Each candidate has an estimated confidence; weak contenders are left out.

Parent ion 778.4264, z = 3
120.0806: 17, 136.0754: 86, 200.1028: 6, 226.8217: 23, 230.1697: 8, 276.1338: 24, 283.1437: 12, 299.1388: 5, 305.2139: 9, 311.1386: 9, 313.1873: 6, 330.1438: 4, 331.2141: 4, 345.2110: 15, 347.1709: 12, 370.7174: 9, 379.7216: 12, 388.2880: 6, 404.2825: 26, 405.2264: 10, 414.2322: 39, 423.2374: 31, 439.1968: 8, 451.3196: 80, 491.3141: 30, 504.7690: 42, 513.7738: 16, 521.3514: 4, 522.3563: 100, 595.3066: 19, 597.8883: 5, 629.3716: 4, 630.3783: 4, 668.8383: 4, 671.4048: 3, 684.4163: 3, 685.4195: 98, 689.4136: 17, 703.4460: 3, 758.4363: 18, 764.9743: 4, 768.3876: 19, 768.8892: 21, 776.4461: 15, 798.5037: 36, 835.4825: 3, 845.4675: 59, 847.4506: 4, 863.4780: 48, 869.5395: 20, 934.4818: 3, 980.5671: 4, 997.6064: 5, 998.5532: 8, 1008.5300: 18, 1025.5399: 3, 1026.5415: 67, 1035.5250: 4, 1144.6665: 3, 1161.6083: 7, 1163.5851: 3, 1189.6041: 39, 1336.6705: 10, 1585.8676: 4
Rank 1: (tmtpro)-VSPTSSYYFQALYAK(tmtpro)
Chance of being right: 99%
Other possibilities: n/a
Modified residues: a TMTpro tag on the N-terminus and a TMTpro tag on K15; Theoretical neutral mass: 2332.2600 Da; Precursor mass error: -1.1 ppm; Share of listed intensity explained: 73%; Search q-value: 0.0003; Residues the ladder does not order: P3-T4
Ions assigned:
120.0806: 17 F immonium, 136.0754: 86 Y immonium, 200.1028: 6 internal QA, 226.8217: 23 unknown, 230.1697: 8 unknown, 276.1338: 24 internal FQ, 283.1437: 12 internal YF-CO, 299.1388: 5 unknown, 305.2139: 9 cleaved tag, 311.1386: 9 internal YF, 313.1873: 6 internal QAL, 330.1438: 4 unknown, 331.2141: 4 unknown, 345.2110: 15 unknown, 347.1709: 12 internal FQA, 370.7174: 9 unknown, 379.7216: 12 unknown, 388.2880: 6 unknown, 404.2825: 26 b1+, 405.2264: 10 unknown, 414.2322: 39 unknown, 423.2374: 31 unknown, 439.1968: 8 internal YFQ, 451.3196: 80 y1+, 491.3141: 30 b2+, 504.7690: 42 unknown, 513.7738: 16 unknown, 521.3514: 4 unknown, 522.3563: 100 y2+, 595.3066: 19 unknown, 597.8883: 5 unknown, 629.3716: 4 unknown, 630.3783: 4 unknown, 668.8383: 4 unknown, 671.4048: 3 b4-H2O+, 684.4163: 3 unknown, 685.4195: 98 y3+, 689.4136: 17 b4+, 703.4460: 3 unknown, 758.4363: 18 b5-H2O+, 764.9743: 4 unknown, 768.3876: 19 unknown, 768.8892: 21 unknown, 776.4461: 15 b5+, 798.5037: 36 y4+, 835.4825: 3 a6+, 845.4675: 59 b6-H2O+, 847.4506: 4 unknown, 863.4780: 48 b6+, 869.5395: 20 y5+, 934.4818: 3 unknown, 980.5671: 4 y6-NH3+, 997.6064: 5 y6+, 998.5532: 8 a7+, 1008.5300: 18 b7-H2O+, 1025.5399: 3 unknown, 1026.5415: 67 b7+, 1035.5250: 4 unknown, 1144.6665: 3 y7+, 1161.6083: 7 a8+, 1163.5851: 3 unknown, 1189.6041: 39 b8+, 1336.6705: 10 b9+, 1585.8676: 4 unknown
Probable co-eluting peptide: (tmtpro)-LPDQPLAGK(tmtpro)PVLIQTSSMGVIGGAR/4 at m/z 779.20, with 629.3716 y7+ | 630.3783 b3+ | 934.4818 y10+ | 1035.5250 y11+ | 1163.5851 y12+ | 1585.8676 y16+

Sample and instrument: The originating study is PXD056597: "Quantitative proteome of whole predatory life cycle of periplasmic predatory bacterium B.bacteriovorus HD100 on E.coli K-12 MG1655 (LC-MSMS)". The sample was sourced from Bdellovibrio bacteriovorus HD100. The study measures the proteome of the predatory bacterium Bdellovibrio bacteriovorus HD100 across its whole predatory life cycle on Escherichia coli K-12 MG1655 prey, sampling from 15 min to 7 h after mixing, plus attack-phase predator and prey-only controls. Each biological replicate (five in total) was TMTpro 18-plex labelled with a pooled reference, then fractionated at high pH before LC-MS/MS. Sample conditions: strain: HD100 and K-12 MG1655; material: cell pellet; genotype: wild type; medium: Ca/HEPES buffer. Proteins were digested with trypsin. MS used: Orbitrap Fusion Lumos.